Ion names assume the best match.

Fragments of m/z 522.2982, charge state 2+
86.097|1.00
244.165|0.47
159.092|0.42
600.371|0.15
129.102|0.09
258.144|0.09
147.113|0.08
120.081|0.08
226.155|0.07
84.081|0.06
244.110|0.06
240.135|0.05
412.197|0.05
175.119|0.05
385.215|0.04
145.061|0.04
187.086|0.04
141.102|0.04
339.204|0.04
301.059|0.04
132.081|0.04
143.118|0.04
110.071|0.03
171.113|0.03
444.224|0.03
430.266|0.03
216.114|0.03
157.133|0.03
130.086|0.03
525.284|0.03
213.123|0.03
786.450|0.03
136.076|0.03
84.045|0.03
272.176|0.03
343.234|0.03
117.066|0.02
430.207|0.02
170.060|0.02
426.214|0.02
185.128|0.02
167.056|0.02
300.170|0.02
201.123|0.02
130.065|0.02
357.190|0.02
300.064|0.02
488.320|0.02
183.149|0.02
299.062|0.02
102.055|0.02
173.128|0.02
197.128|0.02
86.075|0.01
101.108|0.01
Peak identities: 84.081 [immonium K-NH3]; 86.097 [immonium L/I]; 101.108 [immonium K]; 117.066 [a2]; 129.102 [y1-H2O]; 130.086 [y1-NH3]; 143.118 [internal-GL-CO]; 145.061 [b2]; 147.113 [y1]; 159.092 [immonium W]; 171.113 [internal-GL]; 173.128 [internal-IS-CO]; 197.128 [internal-VP]; 201.123 [internal-IS]; 216.114 [internal-WG-CO]; 226.155 [y2-H2O]; 240.135 [b3-H2O]; 244.110 [internal-WG]; 244.165 [y2]; 258.144 [b3]; 272.176 [y5++]; 300.170 [internal-LW]; 343.234 [y3]; 357.190 [internal-GLW]; 385.215 [y7-NH3++]; 426.214 [b4-H2O]; 430.266 [y4]; 444.224 [b4]; 600.371 [y6]; 786.450 [y7]
Possible sequences:
1) SGLWGISVPK (confidence 99%)
Mods: none | Molecular formula: C49H78N12O13 | Calculated monoisotopic mass: 1042.5811 Da | Precursor error: +0.7 ppm | Explained intensity: 80% | Bonds covered: 8 of 9 | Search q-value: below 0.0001 | Precursor neutral mass: 1042.582 Da | Order not fixed by the main ion series: S1-G2

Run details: The digesting enzyme was trypsin. Tandem mass spectra were obtained on Q Exactive.